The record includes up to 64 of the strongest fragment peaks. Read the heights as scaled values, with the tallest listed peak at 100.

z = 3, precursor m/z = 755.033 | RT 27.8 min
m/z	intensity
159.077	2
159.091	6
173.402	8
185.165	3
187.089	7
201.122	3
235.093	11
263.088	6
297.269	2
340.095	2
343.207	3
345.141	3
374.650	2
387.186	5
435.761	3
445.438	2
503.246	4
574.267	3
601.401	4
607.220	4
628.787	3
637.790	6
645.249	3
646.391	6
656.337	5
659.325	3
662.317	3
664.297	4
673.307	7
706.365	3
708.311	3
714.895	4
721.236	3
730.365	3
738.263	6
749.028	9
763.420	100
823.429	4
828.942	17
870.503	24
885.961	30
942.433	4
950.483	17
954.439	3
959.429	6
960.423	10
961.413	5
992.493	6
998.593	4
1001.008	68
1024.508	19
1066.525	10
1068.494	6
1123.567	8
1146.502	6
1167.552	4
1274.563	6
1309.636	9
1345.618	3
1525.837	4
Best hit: MMTENMPSGSAQKPGDVLITR
Confidence: secure
Not ruled out: none close
PTMs: none
Formula: C93H159N27O32S3
Calculated monoisotopic mass: 2262.0807 Da
Explained intensity: 63%
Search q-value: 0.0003
Protein's organism: Ferrimicrobium acidiphilum
Measured neutral mass: 2262.077 Da
Cleavage: one end was not made by the enzyme
Fragment annotation: y15++ = 763.420 | y19++ = 1001.008 | y17++ = 885.961 | y8 = 870.503 | y16++ = 828.942 | y18++ = 950.483 | a2 = 235.093 | y20++ = 1066.525 | p-H2O+++ = 749.028 | b2 = 263.088 | b6 = 738.263 | y19-NH3++ = 992.493 | y5 = 601.401 | b5 = 607.220 | y9 = 998.593 | y15 = 1525.837 | y14++ = 714.895 | b6-NH3 = 721.236 | y8++ = 435.761 | internal-TEN = 345.141 | internal-SA = 159.077

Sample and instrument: This sample is of Ferrimicrobium acidiphilum DSM 19497 origin. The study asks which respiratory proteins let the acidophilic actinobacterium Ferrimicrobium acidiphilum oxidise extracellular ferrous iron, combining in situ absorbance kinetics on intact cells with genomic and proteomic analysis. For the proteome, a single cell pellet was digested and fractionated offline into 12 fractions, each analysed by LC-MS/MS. Digestion enzyme: trypsin. MS2 spectra: HCD, acquired on Orbitrap Fusion.